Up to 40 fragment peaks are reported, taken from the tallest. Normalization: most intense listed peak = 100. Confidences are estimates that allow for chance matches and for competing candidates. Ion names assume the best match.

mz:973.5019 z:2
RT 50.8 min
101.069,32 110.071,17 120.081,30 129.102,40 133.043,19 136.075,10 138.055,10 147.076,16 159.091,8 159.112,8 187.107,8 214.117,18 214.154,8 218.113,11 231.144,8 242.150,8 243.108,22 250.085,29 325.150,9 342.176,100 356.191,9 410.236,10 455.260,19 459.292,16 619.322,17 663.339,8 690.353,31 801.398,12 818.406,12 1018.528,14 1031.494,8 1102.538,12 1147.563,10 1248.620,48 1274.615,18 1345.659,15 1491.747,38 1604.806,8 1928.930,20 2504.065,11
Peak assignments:
- y1, 147.076
- y2, 218.113
- y4, 459.292
- y5, 619.322
- y6, 690.353
- y7, 818.406
- y9, 1018.528
- y10, 1147.563
- y11, 1248.620
- y14, 1491.747
- y15, 1604.806
- b2, 214.117
- b3, 342.176
- b4, 455.260
- y7-NH3, 801.398
- b3-NH3, 325.150
- SV-CO internal, 159.112
- SV internal, 187.107
- QI-CO internal, 214.154
- QI internal, 242.150
- NQ internal, 243.108
- NQI internal, 356.191
- immonium Q, 101.069
- immonium C(cam), 133.043
Suggested sequence: VNQIGSVTESLQAC(+57.02)KLAQ 75%; alternatively VNQIGSVTESIQAC(+57.02)KLAQ 20%
The sequence fits with Ile and with Leu.

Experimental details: The sample originates from Mus musculus. No protease was used to prepare these peptides. The measurements were made on Q Exactive.